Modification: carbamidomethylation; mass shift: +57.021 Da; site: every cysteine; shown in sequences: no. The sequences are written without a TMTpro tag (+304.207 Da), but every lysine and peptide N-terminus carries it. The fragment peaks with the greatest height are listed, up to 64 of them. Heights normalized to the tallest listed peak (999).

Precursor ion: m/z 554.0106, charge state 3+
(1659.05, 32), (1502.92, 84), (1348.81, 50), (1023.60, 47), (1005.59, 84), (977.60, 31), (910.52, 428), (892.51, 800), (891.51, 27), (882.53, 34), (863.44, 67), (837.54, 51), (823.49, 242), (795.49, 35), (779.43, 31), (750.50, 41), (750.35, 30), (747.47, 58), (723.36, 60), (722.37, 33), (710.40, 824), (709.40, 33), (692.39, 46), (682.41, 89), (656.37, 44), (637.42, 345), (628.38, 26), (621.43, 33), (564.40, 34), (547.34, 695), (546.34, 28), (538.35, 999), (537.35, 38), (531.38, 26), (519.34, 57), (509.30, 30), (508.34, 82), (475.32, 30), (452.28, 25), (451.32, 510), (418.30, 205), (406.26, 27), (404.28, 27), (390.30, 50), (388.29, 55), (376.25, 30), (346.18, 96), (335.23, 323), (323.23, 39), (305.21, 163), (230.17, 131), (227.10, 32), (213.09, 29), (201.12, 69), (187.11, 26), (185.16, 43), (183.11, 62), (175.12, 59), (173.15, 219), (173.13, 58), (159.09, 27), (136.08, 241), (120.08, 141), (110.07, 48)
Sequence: LEYLSLVSK
Probability: 99%
Modifications: only the fixed ones | Molecular formula: C65[13C]14H132N12[15N]4O21 | Calculated monoisotopic mass: 1659.0104 Da | Precursor error: -0.3 ppm | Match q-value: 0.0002 | Protein match: ATP-dependent RNA helicase DHX8 (Dhx8, A2A4P0) | Residues: 25-33 | Species: Mus musculus | Observed mass: 1659.010 Da | Residues whose order the peaks leave open: none
Peak identities: Y immonium at 136.08 | LS-CO internal at 173.13 | LS-H2O internal at 183.11 | VS internal at 187.11 | LS internal at 201.12 | tag ion at 305.21 | a1 at 390.30 | b1 at 418.30 | y1 at 451.32 | a2 at 519.34 | y2 at 538.35 | b2 at 547.34 | y3 at 637.42 | a3 at 682.41 | b3-H2O at 692.39 | b3 at 710.40 | y4 at 750.50 | a4 at 795.49 | b4 at 823.49 | y5 at 837.54 | a5 at 882.53 | b5-H2O at 892.51 | b5 at 910.52 | b6-H2O at 1005.59 | b6 at 1023.60

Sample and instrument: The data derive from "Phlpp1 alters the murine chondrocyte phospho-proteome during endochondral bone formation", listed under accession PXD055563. The sample under study is from Mus musculus. The sample: material: chondrocytes; extract: total protein (unenriched); fraction: 07. The protease used was trypsin. The instrument used was Orbitrap Fusion Lumos.